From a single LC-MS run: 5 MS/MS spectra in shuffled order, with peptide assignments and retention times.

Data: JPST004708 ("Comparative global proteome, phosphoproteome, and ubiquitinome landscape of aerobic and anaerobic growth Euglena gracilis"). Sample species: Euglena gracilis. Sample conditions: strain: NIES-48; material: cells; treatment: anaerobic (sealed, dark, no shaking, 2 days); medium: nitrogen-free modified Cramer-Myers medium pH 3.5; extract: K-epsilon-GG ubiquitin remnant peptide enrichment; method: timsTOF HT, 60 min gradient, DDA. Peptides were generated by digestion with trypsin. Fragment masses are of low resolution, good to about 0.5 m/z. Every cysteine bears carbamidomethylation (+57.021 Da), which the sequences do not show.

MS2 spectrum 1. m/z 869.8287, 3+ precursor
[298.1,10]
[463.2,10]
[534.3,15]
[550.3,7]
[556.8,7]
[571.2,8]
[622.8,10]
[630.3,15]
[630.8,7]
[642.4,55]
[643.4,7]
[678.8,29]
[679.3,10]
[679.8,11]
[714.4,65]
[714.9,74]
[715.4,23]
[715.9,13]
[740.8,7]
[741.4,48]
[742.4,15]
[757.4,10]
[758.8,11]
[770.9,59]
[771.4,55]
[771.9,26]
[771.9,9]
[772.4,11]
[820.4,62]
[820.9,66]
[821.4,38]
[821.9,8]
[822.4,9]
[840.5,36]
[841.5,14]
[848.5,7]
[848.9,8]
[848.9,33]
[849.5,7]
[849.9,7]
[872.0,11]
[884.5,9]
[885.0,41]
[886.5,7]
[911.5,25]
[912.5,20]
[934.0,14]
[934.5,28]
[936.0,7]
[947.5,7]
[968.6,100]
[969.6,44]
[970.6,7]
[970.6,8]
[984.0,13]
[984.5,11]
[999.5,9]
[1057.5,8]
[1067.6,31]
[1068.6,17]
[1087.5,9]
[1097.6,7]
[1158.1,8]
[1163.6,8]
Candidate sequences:
  VSEVYHGRLAMLAIVGAVVPDILGK (almost certain)
What each peak is: 968.6 is y10, 714.9 is b13(2+), 820.9 is b15(2+), 770.9 is b14(2+), 642.4 is y6, 741.4 is y7, 969.6 is y10+i, 885.0 is b17(2+), 840.5 is y8, 848.9 is b16(2+), 1067.6 is y11, 678.8 is b12(2+), 934.5 is b18(2+), 911.5 is y9, 1068.6 is y11+i, 534.3 is y11(2+), 742.4 is y7+i, 841.5 is y8+i, 984.0 is b19(2+), 622.8 is b11(2+), 298.1 is b3-18, 947.5 is y19(2+), 556.8 is b10(2+), 550.3 is a5, 643.4 is y6+i
Recorded at 56.1 min

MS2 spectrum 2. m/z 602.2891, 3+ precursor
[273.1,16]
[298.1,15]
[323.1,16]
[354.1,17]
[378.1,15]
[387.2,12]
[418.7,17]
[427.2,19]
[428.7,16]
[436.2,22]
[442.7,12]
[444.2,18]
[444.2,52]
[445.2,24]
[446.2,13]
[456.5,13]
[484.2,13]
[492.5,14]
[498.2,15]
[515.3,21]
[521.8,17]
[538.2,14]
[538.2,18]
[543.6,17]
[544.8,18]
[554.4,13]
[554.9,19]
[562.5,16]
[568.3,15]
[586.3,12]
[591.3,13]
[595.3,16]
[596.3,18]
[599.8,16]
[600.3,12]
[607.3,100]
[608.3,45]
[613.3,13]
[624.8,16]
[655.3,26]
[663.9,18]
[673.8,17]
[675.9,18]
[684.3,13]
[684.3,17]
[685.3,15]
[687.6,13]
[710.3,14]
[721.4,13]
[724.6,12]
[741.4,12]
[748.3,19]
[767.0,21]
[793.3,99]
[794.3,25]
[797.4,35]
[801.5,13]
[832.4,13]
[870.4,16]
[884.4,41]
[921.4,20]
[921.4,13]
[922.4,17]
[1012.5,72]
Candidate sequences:
  AAPKSDNLSQWYGPDR (almost certain)
What each peak is: 607.3 is y5, 793.3 is y6, 1012.5 is b10, 444.2 is y4, 608.3 is y5+i, 884.4 is b9, 797.4 is b8, 794.3 is y6+i, 921.4 is y7, 675.9 is y11(2+), 684.3 is b7, 273.1 is y2-17, 599.8 is b11(2+), 710.3 is b13(2+) or y12-18(2+), 832.4 is y14(2+), 387.2 is y3, 442.7 is b9(2+)
Recorded at 22.7 min

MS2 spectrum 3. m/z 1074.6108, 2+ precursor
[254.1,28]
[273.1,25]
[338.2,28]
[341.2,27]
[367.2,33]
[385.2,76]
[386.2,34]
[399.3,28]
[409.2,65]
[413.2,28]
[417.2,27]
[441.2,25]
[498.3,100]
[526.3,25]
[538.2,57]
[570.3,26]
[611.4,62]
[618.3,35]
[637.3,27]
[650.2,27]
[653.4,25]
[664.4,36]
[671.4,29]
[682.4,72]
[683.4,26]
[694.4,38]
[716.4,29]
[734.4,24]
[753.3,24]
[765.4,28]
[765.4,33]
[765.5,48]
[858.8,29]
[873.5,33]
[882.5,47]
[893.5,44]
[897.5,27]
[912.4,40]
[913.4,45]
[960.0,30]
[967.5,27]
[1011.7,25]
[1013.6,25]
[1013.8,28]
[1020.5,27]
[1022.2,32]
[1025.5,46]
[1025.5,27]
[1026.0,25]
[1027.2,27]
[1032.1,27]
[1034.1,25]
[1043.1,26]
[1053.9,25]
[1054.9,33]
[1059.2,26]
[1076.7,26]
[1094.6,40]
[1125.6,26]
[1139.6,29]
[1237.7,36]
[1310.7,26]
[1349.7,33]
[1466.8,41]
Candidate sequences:
  SLLAILATQVLLM(+15.99)GAVEAYR (almost certain)
What each peak is: 498.3 is b5, 385.2 is b4, 682.4 is b7, 409.2 is y3, 611.4 is b6, 538.2 is y4, 882.5 is y16(2+), 1025.5 is y9, 893.5 is b9-18, 1466.8 is y13, 912.4 is y8, 664.4 is b7-18, 1237.7 is y11, 367.2 is b4-18, 765.4 is y7, 338.2 is y2, 637.3 is y5, 570.3 is y10(2+), 683.4 is b7+i, 734.4 is y13(2+)
Recorded at 64.3 min

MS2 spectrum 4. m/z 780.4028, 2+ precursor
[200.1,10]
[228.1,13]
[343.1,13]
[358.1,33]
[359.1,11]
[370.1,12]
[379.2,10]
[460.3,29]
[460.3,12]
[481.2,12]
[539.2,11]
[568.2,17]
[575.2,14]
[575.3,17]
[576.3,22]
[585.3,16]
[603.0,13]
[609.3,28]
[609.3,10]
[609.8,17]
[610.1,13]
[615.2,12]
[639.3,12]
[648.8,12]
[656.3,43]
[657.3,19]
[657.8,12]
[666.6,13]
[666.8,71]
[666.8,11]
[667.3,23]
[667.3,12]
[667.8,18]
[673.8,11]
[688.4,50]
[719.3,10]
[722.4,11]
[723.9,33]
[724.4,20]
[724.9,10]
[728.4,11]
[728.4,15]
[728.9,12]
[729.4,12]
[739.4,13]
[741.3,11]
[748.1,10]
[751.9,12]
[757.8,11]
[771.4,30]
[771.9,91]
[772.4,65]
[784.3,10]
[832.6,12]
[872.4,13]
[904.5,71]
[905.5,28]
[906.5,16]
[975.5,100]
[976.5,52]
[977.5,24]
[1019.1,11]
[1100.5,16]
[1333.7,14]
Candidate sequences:
  NIDK(+114.04)ATDLDSVVR (almost certain)
What each peak is: 975.5 is y9, 666.8 is y11(2+), 904.5 is y8, 772.4 is p-17(2+), 976.5 is y9+i, 688.4 is y6, 656.3 is b5, 723.9 is y12(2+), 771.4 is p-18(2+), 460.3 is y4, 905.5 is y8+i, 609.3 is y10(2+), 657.3 is b5+i, 568.2 is b4-17, 575.3 is y5, 585.3 is b4, 1100.5 is b9, 739.4 is b6-18, 872.4 is b7, 228.1 is b2, 343.1 is b3, 639.3 is b5-17, 200.1 is a2
Recorded at 23.9 min

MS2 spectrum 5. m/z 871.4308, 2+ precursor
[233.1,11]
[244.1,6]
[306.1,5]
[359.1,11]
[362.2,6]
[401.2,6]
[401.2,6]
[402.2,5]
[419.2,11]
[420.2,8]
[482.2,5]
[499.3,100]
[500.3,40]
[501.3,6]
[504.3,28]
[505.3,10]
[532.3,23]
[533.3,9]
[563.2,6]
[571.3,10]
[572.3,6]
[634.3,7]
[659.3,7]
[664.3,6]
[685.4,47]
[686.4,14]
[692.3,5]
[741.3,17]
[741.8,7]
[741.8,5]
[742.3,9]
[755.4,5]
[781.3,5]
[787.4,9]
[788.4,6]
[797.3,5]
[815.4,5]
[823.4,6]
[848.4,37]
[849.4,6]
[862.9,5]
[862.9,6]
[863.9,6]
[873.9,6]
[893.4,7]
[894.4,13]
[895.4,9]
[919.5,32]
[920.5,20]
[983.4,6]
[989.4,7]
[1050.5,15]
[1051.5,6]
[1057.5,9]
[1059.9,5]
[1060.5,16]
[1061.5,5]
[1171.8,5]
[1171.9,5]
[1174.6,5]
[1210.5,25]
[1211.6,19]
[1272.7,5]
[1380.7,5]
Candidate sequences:
  FITGICMAYWPINR (almost certain)
What each peak is: 499.3 is y4, 685.4 is y5, 500.3 is y4+i, 848.4 is y6, 919.5 is y7, 504.3 is a5, 1210.5 is y9, 532.3 is b5, 920.5 is y7+i, 1211.6 is y9+i, 741.3 is y12(2+), 1050.5 is y8, 686.4 is y5+i, 894.4 is b8, 233.1 is a2, 419.2 is b4, 1057.5 is b9, 533.3 is b5+i, 895.4 is b8+i, 401.2 is b4-18, 849.4 is y6+i, 1051.5 is y8+i, 664.3 is a6, 362.2 is b3, 823.4 is b7, 244.1 is b2-17, 692.3 is b6, 482.2 is y4-17, 1380.7 is y11
Recorded at 51.4 min